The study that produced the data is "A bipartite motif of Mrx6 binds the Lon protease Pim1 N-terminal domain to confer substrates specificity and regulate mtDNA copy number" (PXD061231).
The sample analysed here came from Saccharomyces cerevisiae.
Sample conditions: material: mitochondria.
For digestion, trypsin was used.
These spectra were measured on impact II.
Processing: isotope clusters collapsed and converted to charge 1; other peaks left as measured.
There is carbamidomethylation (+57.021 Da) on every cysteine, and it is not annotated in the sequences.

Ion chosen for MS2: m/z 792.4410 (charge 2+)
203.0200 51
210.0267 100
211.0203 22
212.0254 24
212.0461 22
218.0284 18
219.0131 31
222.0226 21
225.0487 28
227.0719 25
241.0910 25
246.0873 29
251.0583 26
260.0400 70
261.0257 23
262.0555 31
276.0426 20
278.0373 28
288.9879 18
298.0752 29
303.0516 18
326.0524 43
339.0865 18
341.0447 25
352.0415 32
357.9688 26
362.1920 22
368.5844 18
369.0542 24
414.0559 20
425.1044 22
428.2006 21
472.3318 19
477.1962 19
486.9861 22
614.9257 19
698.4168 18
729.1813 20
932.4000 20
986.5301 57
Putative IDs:
#1 IILGSNSNSPELIAR (prob. 0.60)
Neutral mass: 1582.867 Da
Peak annotations: {"986.5301": "y9", "472.3318": "y4", "698.4168": "y6"}